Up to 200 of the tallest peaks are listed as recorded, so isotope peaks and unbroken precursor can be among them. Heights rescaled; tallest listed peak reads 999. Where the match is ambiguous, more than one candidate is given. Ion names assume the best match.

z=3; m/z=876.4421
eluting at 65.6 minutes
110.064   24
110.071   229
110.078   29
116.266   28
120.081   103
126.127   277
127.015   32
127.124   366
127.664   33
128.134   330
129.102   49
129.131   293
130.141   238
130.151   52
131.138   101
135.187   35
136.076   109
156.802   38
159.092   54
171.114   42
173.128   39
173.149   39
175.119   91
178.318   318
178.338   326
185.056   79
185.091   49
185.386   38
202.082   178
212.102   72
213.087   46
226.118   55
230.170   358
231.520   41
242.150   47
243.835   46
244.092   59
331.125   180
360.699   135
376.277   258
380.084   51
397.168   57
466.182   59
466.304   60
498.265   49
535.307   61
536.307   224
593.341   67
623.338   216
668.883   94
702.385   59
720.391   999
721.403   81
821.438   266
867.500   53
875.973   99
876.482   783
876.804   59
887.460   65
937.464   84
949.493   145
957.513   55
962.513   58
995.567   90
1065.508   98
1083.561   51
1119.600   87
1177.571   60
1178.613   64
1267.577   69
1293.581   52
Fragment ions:
ion	m/z
y1	376.277
y2	536.307
y3	623.338
y4	720.391
y4^2+	360.699
y5	821.438
y6	949.493
y8	1119.600
b2	202.082
b3	331.125
b12	1267.577
y4-H2O	702.385
y18-H2O^2+	1083.561
b2-NH3	185.056
internal LG	171.114
internal PS	185.091
internal LQ	242.150
internal NE	244.092
internal VHC(cam)	397.168
immonium H	110.071
intact tag	230.170
tag reporter	126.127
tag reporter	127.124
tag reporter	128.134
tag reporter	129.131
tag reporter	130.141
tag reporter	131.138
Potential peptides:
- SNELGDVGVHC(cam)VLQGLQTPSC(cam)K(tmt) 0.90
Modifications: carbamidomethylation on C11, carbamidomethylation on C21 and a TMT 6/10/11-plex tag on K22
Error: -0.1 ppm
Explained intensity: 58%
Bonds covered: 10 of 21
Neutral mass: 2626.304 Da
Order not fixed by the main ion series: S1-N2, L4-V12, L13-Q14, G15-L16

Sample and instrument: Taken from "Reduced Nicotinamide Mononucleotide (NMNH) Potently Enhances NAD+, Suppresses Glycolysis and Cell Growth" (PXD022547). The sample originates from Homo sapiens. The sample: material: cultured cells. The peptides result from digestion with trypsin. Instrument and fragmentation method: Orbitrap Fusion Lumos, HCD.